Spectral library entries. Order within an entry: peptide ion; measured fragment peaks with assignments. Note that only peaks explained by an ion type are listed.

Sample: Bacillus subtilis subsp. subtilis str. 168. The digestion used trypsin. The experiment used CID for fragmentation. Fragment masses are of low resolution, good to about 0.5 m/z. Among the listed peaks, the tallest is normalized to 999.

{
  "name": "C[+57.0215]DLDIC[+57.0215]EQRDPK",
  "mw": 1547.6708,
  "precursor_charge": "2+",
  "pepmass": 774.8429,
  "peak_list": [[1305.56,999,"b10"],[1306.56,363,"b10 13C"],[637.65,183,"y10++"],[1288.53,168,"b10-NH3"],[244.11,148,"y2"],[766.19,121,"precursor-H2O++"],[1289.58,74,"b10-NH3 13C"],[1045.60,66,"y8"],[932.44,30,"y7"],[1287.45,25,"b10-H2O"],[226.21,25,"y2-H2O"],[504.23,25,"b4"],[589.36,25,"a5"],[1046.60,17,"y8 13C"]]
}
Confidence: firm

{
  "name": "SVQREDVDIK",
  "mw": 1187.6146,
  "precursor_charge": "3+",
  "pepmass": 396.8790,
  "peak_list": [[501.87,999,"y8++"],[159.12,179,"a2"],[465.40,153,"b8++"],[260.19,129,"y2"],[493.11,105,"y8-H2O++ or y8-NH3++"],[187.01,103,"b2"],[437.84,48,"y7++"],[551.49,27,"y9++"]]
}
Confidence: firm

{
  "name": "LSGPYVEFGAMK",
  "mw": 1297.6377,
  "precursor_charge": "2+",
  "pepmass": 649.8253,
  "peak_list": [[549.81,999,"y10++"],[640.72,805,"precursor-H2O++"],[682.33,605,"y6"],[521.37,467,"y9++"],[1098.62,390,"y10"],[781.47,279,"y7"],[617.44,212,"b6"],[553.41,190,"y5"],[1041.57,189,"y9"],[944.53,159,"y8"],[406.21,96,"y4"],[1185.66,92,"y11"],[1099.65,64,"y10 13C"],[683.16,59,"y6 13C"],[1021.61,53,"b10"]]
}
Confidence: firm

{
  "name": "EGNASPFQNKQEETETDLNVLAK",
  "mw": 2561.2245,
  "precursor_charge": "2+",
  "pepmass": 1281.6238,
  "peak_list": [[1052.70,999,"y18++"],[1103.63,418,"y10"],[1096.50,381,"y19++"],[1232.82,322,"y11"],[1217.35,284,"y22++"],[1002.68,274,"y9"],[1459.89,201,"b13"],[1489.82,192,"y13"],[657.56,164,"y6"],[1906.01,128,"b17"],[1672.76,116,"b15-NH3"],[1056.60,107,"b10-NH3"],[544.35,104,"y5"],[1460.93,101,"b13 13C"],[1560.81,101,"b14"],[1312.60,98,"b12-H2O"]]
}
Confidence: firm

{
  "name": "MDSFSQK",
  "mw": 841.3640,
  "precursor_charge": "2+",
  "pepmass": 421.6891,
  "peak_list": [[412.77,999,"precursor-H2O++"],[596.35,680,"y5"],[711.38,571,"y6"],[247.00,245,"b2"],[362.11,107,"y3"],[219.12,61,"a2"],[693.26,60,"y6-H2O"],[509.25,60,"y4"],[597.37,50,"y5 13C"],[712.38,49,"y6 13C"],[578.37,36,"y5-H2O"],[258.18,30,"y2-NH3"],[275.14,28,"y2"],[334.21,28,"b3"],[147.06,27,"y1"]]
}
Confidence: firm

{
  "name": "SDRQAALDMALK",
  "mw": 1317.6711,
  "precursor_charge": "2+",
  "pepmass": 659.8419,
  "peak_list": [[857.46,999,"b8"],[558.94,790,"y10++"],[462.26,631,"y4"],[616.43,547,"y11++"],[1059.52,535,"b10"],[650.66,505,"precursor-H2O++"],[1172.53,426,"b11"],[858.52,274,"b8 13C"],[1060.53,252,"b10 13C"],[1173.67,191,"b11 13C"],[742.37,155,"b7"],[988.55,153,"b9"],[313.24,133,"y3-H2O"],[577.40,129,"y5"],[494.93,129,"b9++"],[470.24,119,"b4-NH3"],[260.17,104,"y2"],[463.32,103,"y4 13C"],[761.41,80,"y7"],[1144.61,67,"a11"],[832.49,62,"y8"],[970.52,59,"b9-H2O"],[1031.47,59,"a10"],[960.62,58,"y9"],[989.45,52,"b9 13C"]]
}
Confidence: firm